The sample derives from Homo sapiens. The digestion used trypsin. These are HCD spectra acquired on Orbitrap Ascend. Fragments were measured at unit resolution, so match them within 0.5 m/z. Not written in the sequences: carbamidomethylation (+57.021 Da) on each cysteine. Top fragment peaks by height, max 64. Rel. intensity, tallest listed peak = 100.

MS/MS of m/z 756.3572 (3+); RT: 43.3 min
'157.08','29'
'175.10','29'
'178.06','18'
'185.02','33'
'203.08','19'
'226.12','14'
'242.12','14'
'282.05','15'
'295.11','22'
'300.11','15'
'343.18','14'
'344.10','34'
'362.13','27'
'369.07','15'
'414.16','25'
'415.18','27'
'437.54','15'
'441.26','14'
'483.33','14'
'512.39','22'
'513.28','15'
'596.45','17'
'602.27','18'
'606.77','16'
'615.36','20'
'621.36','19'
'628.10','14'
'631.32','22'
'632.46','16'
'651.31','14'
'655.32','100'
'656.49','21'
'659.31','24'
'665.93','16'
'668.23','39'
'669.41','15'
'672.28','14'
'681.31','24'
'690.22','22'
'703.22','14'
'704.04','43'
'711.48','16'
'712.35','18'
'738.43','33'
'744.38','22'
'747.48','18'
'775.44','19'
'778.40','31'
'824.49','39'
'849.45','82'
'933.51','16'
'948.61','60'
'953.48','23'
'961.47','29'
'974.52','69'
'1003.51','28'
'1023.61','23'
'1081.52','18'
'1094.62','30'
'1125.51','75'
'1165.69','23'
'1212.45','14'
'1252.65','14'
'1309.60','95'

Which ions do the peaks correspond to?
y1 185.02
y2 282.05
y3 369.07
y4 483.33
y4 2+ 242.12
y5 596.45
y6 711.48
y7 824.49
y8 953.48
y9 1081.52
b5 615.36
b6 744.38
b8 961.47

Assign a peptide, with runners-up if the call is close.
YR(+10)DVAECGPQQELDLNSPR(+10) 99%